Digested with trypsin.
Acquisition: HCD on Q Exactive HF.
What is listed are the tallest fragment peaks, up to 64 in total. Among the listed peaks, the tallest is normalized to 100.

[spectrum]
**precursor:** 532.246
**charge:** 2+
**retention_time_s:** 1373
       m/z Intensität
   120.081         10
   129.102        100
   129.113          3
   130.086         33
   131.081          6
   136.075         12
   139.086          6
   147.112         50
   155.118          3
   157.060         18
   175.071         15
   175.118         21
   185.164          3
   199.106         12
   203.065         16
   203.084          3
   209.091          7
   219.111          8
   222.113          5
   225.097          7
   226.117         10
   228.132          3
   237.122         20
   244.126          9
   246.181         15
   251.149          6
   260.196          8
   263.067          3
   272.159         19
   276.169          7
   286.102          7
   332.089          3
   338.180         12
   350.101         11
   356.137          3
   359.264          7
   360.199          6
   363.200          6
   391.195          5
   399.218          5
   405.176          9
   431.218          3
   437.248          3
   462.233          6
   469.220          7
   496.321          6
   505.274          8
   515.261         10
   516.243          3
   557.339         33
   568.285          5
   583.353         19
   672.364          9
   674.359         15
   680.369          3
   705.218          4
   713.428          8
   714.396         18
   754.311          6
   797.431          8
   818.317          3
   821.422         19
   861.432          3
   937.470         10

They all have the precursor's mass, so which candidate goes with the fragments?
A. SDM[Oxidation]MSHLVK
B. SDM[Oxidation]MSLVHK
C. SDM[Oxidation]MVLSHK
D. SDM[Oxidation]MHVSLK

A, SDM[Oxidation]MSHLVK. Match counts for b and y ions: 11 for A, 8 for B, 7 for C and 8 for D.

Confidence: 0.99
Annotated peaks:
ion	m/z
y1	147.112
y2	246.181
y3	359.264
y4	496.321
y5	583.353
y6	714.396
y7	861.432
y7^2	431.218
b2	203.065
b3	350.101
b7	818.317
y1-H2O	129.102
y1-NH3	130.086
y7-CH4SO	797.431
y7-CH4SO^2	399.218
b3-CH4SO	286.102
b3-H2O	332.089
b7-CH4SO	754.311
a2	175.071
internal SHL	338.180
internal MSH	356.137
internal SHLV	437.248
internal MSHL	469.220